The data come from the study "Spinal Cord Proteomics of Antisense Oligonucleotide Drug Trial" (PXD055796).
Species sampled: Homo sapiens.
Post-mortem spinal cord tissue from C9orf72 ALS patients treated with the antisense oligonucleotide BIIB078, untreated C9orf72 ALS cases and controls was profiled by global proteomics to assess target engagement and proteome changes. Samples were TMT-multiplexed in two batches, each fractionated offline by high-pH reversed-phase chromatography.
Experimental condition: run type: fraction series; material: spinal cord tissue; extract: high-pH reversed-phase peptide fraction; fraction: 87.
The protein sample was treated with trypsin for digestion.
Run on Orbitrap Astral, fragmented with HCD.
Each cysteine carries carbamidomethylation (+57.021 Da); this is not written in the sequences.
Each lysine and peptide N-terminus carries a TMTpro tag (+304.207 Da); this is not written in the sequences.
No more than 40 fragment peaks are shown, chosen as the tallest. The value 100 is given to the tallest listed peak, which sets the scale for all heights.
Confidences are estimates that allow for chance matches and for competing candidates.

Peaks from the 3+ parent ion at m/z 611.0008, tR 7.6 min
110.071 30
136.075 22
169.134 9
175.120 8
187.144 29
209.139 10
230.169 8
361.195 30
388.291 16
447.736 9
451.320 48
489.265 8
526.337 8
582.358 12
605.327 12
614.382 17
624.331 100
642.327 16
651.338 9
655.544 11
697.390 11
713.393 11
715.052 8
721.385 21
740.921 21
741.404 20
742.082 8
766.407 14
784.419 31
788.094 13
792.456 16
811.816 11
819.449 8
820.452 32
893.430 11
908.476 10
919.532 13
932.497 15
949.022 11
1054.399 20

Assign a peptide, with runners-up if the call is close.
FGDPVVQSDMK [secure]

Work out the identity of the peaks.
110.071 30 n/a
136.075 22 n/a
169.134 9 n/a
175.120 8 n/a
187.144 29 n/a
209.139 10 n/a
230.169 8 n/a
361.195 30 n/a
388.291 16 n/a
447.736 9 y5-H2O(2+)
451.320 48 y1
489.265 8 n/a
526.337 8 n/a
582.358 12 y2
605.327 12 precursor-NH3(3+)
614.382 17 n/a
624.331 100 b3
642.327 16 n/a
651.338 9 n/a
655.544 11 n/a
697.390 11 y3
713.393 11 n/a
715.052 8 n/a
721.385 21 b4
740.921 21 n/a
741.404 20 n/a
742.082 8 n/a
766.407 14 y4-H2O
784.419 31 y4
788.094 13 n/a
792.456 16 a5
811.816 11 n/a
819.449 8 n/a
820.452 32 b5
893.430 11 n/a
908.476 10 n/a
919.532 13 n/a
932.497 15 n/a
949.022 11 n/a
1054.399 20 n/a